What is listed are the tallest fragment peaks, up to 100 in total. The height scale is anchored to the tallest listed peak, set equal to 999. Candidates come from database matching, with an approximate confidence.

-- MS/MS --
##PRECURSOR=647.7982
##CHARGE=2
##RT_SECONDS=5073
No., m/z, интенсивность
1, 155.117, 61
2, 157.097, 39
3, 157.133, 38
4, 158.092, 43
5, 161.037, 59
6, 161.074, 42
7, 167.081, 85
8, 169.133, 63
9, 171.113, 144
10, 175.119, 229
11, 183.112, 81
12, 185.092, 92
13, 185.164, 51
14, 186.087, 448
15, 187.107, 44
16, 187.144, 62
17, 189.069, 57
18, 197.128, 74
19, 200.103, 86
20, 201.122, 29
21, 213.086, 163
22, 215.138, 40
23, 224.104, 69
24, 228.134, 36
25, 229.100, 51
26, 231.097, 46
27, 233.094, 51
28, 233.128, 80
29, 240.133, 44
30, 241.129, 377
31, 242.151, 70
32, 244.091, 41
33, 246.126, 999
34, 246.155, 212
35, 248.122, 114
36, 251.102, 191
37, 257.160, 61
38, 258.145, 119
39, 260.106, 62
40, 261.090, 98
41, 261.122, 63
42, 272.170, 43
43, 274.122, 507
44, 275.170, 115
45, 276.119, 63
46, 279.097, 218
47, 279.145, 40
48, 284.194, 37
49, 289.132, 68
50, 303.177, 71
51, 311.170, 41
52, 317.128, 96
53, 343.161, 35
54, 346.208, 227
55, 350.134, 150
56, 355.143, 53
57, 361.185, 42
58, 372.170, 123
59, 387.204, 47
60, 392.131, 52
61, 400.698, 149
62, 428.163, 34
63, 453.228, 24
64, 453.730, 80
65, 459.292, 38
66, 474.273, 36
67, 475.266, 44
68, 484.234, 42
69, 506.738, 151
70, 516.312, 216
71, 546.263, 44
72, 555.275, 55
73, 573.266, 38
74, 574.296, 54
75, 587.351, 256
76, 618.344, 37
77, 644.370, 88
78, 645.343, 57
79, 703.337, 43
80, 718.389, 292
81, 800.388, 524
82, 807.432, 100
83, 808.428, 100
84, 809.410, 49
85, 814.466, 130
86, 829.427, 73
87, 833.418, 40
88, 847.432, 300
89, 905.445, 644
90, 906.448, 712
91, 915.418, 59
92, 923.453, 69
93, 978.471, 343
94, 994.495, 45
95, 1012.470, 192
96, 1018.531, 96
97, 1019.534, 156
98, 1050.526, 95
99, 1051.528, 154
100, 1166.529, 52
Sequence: GAGMMEMAGLAQK
Estimated probability: 99%
Elemental formula: C52H91N15O17S3 | Theoretical neutral mass: 1293.5879 Da | Mass error: -4.7 ppm | Explained intensity: 23% | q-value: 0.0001 | From protein: Pyruvate ferredoxin/flavodoxin oxidoreductase family protein (SPO1873, Q5LS95) | Residues: 744-756
Identified fragments:
* 275.170 = y2
* 346.208 = y3
* 459.292 = y4
* 516.312 = y5
* 587.351 = y6
* 718.389 = y7
* 847.432 = y8
* 978.471 = y9
* 1166.529 = y11
* 186.087 = b3
* 317.128 = b4
* 257.160 = y2-H2O
* 258.145 = y2-NH3
* 829.427 = y8-H2O
* 158.092 = a3
* 289.132 = a4
* 242.151 = AGL internal
* 260.106 = AGM internal
* 392.131 = MME internal
Probably co-isolated: C(+57.02)IIPYVNEGAR/2 at m/z 646.33, with y1 175.119, y2 246.155, b2 274.122, y3 303.177, b3 387.204, y5 546.263, y8 905.445, y9 1018.531

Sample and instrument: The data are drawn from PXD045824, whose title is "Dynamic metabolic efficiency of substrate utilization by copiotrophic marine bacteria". Organisms in this study: Alteromonas macleodii and Ruegeria pomeroyi DSS-3. Sample conditions: strain: DSS-3; material: cells; medium: acetate. Digestion enzyme: trypsin. The mass spectrometer used for acquisition was Orbitrap Fusion.